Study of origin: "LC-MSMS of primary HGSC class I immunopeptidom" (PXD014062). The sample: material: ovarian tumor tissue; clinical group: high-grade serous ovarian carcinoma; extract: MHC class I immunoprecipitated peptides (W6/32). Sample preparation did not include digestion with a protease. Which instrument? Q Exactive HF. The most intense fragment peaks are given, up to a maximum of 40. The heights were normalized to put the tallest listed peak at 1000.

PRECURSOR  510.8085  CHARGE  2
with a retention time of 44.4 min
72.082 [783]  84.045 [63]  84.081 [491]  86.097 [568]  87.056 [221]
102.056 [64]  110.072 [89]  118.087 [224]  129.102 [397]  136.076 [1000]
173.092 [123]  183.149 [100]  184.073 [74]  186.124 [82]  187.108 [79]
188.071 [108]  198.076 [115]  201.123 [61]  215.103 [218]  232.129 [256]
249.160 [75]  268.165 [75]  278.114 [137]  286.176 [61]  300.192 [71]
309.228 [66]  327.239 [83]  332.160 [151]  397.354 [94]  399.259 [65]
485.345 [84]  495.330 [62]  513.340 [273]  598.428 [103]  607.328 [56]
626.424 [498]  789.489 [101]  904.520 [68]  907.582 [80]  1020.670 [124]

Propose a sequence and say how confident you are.
1) KVVSVLYNV (confidence 0.99)

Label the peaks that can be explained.
imm(Y) = 136.076, imm(V) = 72.082, imm(L/I) = 86.097, b6 = 626.424, imm(K-NH3) = 84.081, b5 = 513.340, y2 = 232.129, y1 = 118.087, imm(N) = 87.056, y2-NH3 = 215.103, int(YN) = 278.114, a6 = 598.428, b7 = 789.489, a5 = 485.345, b3 = 327.239, int(VS) = 187.108, int(VVS-H2O) = 268.165, int(SVL) = 300.192, b3-H2O = 309.228, int(VSVL) = 399.259, b5-H2O = 495.330, int(VVS) = 286.176

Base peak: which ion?
m/z 136.076 is due to imm(Y), that is, the immonium ion of tyrosine.

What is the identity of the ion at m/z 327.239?
You are looking at b3 at m/z 327.239, which corresponds to the first 3 residues (KVV), charge 1+.

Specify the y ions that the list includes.
y1 and y2.